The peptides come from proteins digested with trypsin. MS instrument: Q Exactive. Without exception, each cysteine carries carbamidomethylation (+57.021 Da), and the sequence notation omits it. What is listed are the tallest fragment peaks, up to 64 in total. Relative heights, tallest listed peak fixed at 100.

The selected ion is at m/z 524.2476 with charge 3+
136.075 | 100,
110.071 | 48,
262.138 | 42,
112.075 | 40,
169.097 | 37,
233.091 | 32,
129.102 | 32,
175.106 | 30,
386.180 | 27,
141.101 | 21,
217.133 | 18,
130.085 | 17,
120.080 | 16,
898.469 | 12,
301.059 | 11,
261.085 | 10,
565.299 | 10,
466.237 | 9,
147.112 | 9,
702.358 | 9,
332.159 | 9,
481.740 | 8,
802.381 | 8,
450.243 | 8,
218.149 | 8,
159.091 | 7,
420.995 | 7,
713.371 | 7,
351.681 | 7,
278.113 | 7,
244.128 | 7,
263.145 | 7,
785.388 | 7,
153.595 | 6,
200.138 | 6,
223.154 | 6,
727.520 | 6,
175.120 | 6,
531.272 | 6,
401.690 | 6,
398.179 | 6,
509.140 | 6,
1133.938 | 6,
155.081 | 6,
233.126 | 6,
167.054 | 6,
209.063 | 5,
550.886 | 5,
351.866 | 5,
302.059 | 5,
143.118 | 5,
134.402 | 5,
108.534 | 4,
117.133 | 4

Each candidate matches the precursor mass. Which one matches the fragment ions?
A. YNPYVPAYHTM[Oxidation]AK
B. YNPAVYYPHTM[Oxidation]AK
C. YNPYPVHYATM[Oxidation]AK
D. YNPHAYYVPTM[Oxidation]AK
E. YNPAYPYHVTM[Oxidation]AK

Choice E, YNPAYPYHVTM[Oxidation]AK.

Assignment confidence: 99%
Fragment assignments: Imm-H (110.071), y1-H2O (129.102), y1-NH3 (130.085), Imm-Y (136.075), y1 (147.112), y2-H2O (200.138), y2 (218.149), b2-NH3 (261.085), b2 (278.113), PAY internal (332.159), y6(2+) (351.681), PYH internal (398.179), y4 (466.237), y8(2+) (481.740), y5 (565.299), y6 (702.358), y8-CH4SO (898.469)